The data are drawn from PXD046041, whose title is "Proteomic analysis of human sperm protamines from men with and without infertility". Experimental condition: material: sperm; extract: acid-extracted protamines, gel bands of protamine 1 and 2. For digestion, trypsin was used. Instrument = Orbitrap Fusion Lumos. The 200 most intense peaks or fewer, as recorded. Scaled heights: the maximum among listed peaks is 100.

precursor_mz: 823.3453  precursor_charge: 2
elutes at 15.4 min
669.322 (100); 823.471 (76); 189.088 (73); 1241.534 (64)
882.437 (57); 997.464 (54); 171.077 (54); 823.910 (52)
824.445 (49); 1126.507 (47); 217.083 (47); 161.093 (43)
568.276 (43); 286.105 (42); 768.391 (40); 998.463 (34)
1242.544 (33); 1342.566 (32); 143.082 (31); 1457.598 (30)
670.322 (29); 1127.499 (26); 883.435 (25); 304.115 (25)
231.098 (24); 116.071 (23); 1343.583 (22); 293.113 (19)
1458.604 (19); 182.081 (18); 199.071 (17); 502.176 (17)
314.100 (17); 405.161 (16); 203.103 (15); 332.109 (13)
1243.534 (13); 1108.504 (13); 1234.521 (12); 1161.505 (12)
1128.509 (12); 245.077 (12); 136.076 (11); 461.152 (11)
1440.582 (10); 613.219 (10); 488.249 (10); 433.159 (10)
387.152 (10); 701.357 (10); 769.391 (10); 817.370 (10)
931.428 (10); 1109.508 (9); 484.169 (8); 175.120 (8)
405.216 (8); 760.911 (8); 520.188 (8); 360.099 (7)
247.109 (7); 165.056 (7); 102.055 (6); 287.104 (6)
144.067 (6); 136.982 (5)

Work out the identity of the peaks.
182.081: y_1+
568.276: y_4+
669.322: y_5+
768.391: y_6+
882.437: y_7+
997.464: y_8+
1126.507: y_9+
1241.534: y_10+
1342.566: y_11+
1457.598: y_12+
189.088: b_2+
304.115: b_3+
405.161: b_4+
520.188: b_5+
1234.521: b_11+
293.113: y_2-H2O+
1108.504: y_9-H2O+
1440.582: y_12-NH3+
171.077: b_2-H2O+
286.105: b_3-H2O+
387.152: b_4-H2O+
502.176: b_5-H2O+
161.093: a_2+
199.071: TD-H2O internal
203.103: TE-CO internal
217.083: TD internal
231.098: TE internal
245.077: DE internal
314.100: DTD-H2O internal
332.109: DTD internal
433.159: TDTD internal
461.152: DTDE internal
488.249: TRTE internal
102.055: imm(E)
136.076: imm(Y)
670.322: y_5+ iso1
769.391: y_6+ iso1
883.435: y_7+ iso1
998.463: y_8+ iso1
1109.508: y_9-H2O+ iso1
1242.544: y_10+ iso1
1458.604: y_12+ iso1

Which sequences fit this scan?
STDTDEDNVTRTEY (0.99)

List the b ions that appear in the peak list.
b2, b3, b4, b5 and b11.

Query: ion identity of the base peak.
At m/z 669.322 the ion is y_5+, which denotes the last 5 residues (TRTEY), charge 1+.